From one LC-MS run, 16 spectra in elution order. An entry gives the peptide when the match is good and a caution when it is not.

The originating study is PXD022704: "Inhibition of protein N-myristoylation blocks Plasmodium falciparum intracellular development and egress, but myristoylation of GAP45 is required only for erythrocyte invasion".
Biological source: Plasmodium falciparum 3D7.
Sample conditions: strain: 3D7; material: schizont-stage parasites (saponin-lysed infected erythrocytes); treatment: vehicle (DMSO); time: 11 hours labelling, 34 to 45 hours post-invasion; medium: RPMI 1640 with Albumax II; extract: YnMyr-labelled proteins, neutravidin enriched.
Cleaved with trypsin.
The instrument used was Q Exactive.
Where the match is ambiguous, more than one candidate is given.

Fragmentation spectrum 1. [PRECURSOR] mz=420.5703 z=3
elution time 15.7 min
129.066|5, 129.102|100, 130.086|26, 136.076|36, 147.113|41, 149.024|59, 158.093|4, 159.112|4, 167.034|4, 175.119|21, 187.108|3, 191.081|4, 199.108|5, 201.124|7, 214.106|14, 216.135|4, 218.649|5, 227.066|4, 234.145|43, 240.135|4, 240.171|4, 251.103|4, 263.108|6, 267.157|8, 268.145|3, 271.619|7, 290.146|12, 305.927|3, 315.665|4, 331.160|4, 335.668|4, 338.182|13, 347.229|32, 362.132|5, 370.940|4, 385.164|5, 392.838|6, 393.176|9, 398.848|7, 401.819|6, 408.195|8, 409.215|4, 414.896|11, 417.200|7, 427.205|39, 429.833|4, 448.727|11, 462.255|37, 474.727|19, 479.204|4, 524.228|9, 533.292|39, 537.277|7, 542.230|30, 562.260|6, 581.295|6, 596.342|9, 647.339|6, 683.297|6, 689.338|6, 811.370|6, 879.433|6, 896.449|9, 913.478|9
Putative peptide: KKIQDNADISK [secure, 99%]
Explained peaks: b2^2 129.102, y1-NH3 130.086, y1 147.113, IS internal 201.124, y2-H2O 216.135, y2 234.145, b2-NH3 240.171, y3 347.229, precursor-NH3^3 414.896, b8-NH3^2 448.727, y4 462.255, y5 533.292, b5-NH3 596.342, y6 647.339, b8-NH3 896.449, b8 913.478

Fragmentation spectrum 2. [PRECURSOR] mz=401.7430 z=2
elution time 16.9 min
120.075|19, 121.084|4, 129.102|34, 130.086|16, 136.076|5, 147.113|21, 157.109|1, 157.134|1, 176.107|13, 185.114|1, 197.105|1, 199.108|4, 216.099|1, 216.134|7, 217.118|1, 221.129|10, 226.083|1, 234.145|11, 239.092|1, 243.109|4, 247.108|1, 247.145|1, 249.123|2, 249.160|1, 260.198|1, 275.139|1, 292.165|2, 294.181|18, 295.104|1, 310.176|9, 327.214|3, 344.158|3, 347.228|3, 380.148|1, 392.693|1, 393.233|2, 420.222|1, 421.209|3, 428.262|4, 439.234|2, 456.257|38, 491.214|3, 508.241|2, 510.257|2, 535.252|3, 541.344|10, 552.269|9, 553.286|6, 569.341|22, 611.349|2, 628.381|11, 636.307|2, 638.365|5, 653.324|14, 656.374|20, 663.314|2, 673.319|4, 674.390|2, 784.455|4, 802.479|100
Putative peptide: RGIELSK [uncertain, 55%]
Explained peaks: y1-H2O 129.102, y1-NH3 130.086, y1 147.113, b2-NH3 197.105, y2-H2O 216.134, y2-NH3 217.118, y2 234.145, b3 327.214, y3 347.228, precursor-NH3^2 393.233, a4 428.262, b4-NH3 439.234, b4 456.257, a5 541.344, b5 569.341, a6 628.381, b6-H2O 638.365, b6 656.374, precursor 802.479

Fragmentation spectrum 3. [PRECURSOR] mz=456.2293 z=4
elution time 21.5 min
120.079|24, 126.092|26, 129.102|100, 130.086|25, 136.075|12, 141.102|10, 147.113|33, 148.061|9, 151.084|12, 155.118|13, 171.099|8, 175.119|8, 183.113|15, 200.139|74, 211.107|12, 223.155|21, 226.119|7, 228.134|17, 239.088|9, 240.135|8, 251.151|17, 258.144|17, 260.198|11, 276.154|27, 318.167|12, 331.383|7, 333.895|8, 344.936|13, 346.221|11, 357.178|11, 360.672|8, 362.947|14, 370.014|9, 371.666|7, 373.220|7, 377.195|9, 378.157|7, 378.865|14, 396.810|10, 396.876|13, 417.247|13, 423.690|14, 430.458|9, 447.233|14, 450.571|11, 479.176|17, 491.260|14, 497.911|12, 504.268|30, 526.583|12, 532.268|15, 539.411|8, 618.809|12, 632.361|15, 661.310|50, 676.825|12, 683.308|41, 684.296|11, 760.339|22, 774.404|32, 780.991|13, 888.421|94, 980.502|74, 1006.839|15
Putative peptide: NLNKNEESNFKVEEK [secure, 98%]
Explained peaks: imm F 120.079, y1-H2O 129.102, y1-NH3 130.086, y1 147.113, a2 200.139, b2-NH3 211.107, b2 228.134, y2-H2O 258.144, y2 276.154, b6^2 357.178, y7^2 447.233, y4 504.268, y13^3 532.268, y5 632.361, y11^2 676.825, y8 980.502

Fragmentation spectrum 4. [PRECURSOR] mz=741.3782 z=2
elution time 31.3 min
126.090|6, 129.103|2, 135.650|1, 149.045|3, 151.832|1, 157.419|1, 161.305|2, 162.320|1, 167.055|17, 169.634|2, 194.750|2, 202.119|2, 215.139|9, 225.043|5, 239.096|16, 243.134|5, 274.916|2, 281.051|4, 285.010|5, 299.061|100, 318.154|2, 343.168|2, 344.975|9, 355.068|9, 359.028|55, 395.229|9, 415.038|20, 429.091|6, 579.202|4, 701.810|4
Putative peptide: none found

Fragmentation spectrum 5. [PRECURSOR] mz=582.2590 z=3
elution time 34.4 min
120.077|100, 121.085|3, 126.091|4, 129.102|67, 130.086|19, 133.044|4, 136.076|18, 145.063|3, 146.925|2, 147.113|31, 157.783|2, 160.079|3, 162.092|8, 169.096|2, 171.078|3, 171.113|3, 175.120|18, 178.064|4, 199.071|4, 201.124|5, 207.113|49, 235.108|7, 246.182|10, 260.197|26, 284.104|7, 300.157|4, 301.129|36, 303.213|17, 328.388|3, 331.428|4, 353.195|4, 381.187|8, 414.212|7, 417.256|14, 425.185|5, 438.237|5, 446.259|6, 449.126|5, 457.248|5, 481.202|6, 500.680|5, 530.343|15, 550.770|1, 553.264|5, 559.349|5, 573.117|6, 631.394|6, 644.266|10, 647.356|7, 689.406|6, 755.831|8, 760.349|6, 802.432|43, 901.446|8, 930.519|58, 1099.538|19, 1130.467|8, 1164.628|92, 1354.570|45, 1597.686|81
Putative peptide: FSGVHSC(+57.02)YC(+57.02)C(+57.02)QIVK [probable, 85%]
Explained peaks: y1-H2O 129.102, y1-NH3 130.086, imm C(cam) 133.044, imm Y 136.076, y1 147.113, a2 207.113, b2 235.108, y2 246.182, SGVH internal 381.187, C(+57.02)C(+57.02)Q internal 449.126, y5 647.356, y12^2 755.831, y8 1130.467, y10 1354.570, y13 1597.686

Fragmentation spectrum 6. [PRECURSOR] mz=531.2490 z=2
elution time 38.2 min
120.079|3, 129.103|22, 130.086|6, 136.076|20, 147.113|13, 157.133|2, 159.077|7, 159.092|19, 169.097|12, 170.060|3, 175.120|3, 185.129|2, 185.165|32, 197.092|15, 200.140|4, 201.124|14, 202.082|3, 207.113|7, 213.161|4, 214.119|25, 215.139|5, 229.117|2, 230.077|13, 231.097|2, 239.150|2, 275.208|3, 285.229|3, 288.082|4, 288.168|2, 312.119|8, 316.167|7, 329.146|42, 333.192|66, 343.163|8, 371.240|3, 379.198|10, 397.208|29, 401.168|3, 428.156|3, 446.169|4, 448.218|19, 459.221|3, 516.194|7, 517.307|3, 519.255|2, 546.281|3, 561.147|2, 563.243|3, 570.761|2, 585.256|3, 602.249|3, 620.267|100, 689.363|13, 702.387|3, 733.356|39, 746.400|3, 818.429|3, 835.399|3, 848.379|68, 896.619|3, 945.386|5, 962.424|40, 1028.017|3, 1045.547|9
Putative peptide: no confident match

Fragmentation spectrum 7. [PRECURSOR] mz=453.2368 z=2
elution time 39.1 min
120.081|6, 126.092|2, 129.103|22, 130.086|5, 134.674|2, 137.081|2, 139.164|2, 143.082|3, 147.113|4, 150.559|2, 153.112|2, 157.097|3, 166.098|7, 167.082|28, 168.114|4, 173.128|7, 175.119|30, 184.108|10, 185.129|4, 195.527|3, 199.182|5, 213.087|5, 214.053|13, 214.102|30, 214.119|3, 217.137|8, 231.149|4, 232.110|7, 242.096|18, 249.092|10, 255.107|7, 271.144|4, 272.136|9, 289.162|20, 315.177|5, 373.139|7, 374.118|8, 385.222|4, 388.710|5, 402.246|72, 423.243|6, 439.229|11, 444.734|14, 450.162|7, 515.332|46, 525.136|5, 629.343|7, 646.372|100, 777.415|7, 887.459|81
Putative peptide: QMMILNR [secure, 99%]
Explained peaks: y1 175.119, a2 232.110, b2-H2O 242.096, y2-NH3 272.136, y2 289.162, y5-NH3^2 315.177, b3-H2O 373.139, b3-NH3 374.118, y3-NH3 385.222, y3 402.246, y4 515.332, y5-NH3 629.343, y5 646.372, y6 777.415

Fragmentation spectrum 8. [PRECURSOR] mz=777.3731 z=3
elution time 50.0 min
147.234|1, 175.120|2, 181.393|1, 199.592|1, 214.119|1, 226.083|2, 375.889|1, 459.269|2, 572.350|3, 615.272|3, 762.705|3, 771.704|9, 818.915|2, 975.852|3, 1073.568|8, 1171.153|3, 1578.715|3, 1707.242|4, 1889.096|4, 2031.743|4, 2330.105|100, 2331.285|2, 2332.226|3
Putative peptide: no reliable match

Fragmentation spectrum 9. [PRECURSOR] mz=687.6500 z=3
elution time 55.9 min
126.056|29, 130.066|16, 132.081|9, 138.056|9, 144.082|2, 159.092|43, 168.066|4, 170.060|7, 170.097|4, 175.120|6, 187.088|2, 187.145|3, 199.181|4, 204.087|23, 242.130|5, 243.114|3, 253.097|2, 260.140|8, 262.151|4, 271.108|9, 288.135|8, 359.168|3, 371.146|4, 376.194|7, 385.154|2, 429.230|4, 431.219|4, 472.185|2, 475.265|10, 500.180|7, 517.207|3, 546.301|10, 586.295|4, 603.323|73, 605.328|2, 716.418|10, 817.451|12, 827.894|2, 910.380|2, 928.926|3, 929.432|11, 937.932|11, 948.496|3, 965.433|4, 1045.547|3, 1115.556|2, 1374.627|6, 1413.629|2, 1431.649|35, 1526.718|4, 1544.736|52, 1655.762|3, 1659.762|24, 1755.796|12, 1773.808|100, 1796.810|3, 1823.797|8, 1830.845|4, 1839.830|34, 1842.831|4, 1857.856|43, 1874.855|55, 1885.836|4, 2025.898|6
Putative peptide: unassigned

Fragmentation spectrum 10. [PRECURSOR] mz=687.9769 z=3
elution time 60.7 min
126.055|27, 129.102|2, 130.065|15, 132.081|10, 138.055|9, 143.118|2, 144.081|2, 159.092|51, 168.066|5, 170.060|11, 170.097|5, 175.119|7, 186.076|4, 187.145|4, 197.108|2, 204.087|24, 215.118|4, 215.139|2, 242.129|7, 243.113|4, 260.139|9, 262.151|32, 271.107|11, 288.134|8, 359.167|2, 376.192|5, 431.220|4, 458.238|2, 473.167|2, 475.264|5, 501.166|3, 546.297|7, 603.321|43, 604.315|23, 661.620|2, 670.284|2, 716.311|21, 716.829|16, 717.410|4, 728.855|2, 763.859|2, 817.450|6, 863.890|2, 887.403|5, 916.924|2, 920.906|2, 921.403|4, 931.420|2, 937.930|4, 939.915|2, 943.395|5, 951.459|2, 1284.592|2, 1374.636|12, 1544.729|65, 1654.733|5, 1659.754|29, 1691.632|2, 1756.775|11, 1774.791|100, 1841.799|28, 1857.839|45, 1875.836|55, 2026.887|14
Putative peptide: no reliable match

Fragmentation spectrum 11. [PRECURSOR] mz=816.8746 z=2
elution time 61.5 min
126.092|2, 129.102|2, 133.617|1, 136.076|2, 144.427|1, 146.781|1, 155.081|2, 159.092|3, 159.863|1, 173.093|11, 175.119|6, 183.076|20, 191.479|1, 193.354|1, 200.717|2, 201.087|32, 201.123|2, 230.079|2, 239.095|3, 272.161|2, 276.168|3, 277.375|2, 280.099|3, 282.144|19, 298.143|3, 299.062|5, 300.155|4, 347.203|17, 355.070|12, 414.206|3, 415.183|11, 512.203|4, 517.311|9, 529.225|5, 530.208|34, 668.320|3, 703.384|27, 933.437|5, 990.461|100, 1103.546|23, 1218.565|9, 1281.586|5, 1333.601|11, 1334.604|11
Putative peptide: no confident match

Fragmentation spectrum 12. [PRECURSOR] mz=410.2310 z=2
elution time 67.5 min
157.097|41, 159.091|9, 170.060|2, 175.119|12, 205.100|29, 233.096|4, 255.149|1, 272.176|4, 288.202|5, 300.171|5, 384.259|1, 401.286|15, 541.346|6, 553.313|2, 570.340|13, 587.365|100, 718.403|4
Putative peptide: no reliable match

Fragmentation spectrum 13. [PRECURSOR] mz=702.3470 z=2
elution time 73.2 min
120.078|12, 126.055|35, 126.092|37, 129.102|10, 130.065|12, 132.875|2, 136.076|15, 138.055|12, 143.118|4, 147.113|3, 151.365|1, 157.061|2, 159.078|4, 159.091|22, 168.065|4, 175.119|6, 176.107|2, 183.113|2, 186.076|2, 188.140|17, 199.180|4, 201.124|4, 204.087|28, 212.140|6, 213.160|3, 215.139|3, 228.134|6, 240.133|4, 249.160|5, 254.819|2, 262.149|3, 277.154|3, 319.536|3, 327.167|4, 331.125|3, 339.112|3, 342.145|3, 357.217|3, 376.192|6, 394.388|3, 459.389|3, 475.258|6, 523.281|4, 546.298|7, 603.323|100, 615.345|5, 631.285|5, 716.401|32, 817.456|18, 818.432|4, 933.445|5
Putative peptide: not identified

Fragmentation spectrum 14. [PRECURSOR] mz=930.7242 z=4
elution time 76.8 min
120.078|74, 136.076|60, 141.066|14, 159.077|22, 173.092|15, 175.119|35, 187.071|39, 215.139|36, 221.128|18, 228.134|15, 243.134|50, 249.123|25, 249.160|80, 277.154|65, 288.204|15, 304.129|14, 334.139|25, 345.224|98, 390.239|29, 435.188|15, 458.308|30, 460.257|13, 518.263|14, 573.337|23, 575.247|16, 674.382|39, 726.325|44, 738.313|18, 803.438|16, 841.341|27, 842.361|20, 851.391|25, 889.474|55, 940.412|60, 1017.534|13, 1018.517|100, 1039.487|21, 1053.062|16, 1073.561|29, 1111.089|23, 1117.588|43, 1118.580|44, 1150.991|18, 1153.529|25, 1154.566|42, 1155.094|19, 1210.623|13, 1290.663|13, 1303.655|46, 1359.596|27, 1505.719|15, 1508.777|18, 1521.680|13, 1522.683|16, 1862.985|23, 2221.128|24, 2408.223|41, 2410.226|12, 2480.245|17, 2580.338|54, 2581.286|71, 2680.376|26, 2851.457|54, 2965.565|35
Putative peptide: not identified

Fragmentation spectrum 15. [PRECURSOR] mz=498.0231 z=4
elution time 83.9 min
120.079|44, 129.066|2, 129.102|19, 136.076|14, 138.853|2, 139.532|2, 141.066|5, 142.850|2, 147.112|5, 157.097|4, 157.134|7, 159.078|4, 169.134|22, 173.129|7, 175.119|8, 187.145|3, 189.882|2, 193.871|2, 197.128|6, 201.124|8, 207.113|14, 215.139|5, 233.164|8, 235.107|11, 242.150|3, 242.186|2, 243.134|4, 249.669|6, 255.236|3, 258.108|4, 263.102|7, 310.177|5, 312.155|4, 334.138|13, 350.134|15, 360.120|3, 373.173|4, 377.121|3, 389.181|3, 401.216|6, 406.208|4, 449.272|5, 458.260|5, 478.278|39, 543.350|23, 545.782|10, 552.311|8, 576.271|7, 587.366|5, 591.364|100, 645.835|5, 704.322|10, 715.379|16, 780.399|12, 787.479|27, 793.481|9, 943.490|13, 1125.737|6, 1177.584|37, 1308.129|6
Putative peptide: LKDTLQLSFDLYNKYK [secure, 99%]
Explained peaks: imm F 120.079, y1-H2O 129.102, imm Y 136.076, y1 147.112, b2 242.186, y2 310.177, SFD internal 350.134, YNK internal 406.208, b4 458.260, y8^2 545.782, y4 552.311, y10^2 645.835, y5 715.379, y7 943.490, y9 1177.584
Likely co-fragmented peptide: ADFLEQPVLGFVR [z=3] - y1 175.119, b3 334.138, y4 478.278, y5 591.364, b6 704.322, y7 787.479

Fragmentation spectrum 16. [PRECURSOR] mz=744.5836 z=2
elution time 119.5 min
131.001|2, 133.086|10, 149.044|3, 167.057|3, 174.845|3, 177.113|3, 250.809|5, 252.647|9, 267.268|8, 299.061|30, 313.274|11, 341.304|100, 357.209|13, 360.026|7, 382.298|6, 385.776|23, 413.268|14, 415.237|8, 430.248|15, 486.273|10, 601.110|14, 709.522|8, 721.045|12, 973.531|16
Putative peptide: no peptide assigned